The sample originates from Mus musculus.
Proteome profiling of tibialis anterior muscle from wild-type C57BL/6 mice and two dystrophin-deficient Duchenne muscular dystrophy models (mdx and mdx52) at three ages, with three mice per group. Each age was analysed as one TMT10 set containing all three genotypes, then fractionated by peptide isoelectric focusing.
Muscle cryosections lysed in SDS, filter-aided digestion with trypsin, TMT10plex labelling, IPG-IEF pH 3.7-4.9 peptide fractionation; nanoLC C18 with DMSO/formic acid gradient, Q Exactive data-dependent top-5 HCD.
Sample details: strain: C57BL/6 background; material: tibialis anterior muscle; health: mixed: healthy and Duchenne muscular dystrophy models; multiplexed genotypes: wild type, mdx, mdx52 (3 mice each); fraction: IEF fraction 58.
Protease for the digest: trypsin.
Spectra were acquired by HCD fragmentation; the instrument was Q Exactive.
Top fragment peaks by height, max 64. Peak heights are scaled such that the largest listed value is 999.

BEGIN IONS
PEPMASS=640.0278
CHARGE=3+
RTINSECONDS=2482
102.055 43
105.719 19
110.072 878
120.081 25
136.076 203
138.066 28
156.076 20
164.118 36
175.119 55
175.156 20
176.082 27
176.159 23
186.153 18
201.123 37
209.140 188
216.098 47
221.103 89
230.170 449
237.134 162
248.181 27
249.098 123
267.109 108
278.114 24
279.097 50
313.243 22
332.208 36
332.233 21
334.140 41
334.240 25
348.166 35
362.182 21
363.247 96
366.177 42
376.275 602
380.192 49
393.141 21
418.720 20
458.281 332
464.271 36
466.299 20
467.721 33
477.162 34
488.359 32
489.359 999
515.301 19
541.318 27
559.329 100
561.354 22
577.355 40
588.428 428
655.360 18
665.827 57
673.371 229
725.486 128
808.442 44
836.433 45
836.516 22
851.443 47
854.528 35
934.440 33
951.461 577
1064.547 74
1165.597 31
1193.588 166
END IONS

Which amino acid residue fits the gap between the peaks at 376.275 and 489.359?
Between the peaks lies a gap of 113.084, matching leucine or isoleucine (L/I), for which the residue mass is 113.084.

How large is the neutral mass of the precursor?
From (m/z − 1.00728) × 3 we get 1917.062 Da.

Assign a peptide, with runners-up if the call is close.
  [TMT6plex]-K[Succinyl]TNYDIEHVIK[TMT6plex]: 90%

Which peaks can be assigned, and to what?
imm(E) 102.055, imm(H) 110.072, imm(Y) 136.076, int(HV-CO) 209.140, int(TN) 216.098, cleaved tag 230.170, int(HV) 237.134, int(EH-H2O) 249.098, int(EH) 267.109, int(NY) 278.114, int(YD) 279.097, int(EHV-H2O) 348.166, int(IEH-H2O) 362.182, y4++ 363.247, int(EHV) 366.177, y1 376.275, int(IEH) 380.192, int(NYD) 393.141, b4++ 418.720, b1 458.281, b5-NH3++ 467.721, y2 489.359, b2-H2O 541.318, b2 559.329, y3 588.428, b3-H2O 655.360, b8++ 665.827, b3 673.371, y4 725.486, a4 808.442, b4 836.433, y5-H2O 836.516, y5 854.528, b5-NH3 934.440, b5 951.461, b6 1064.547, a7 1165.597, b7 1193.588

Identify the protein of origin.
Annexin A6 (Anxa6, P14824), residues 569 to 579.

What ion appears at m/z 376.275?
The peak at m/z 376.275 is y1: the last residue (K), charge 1+.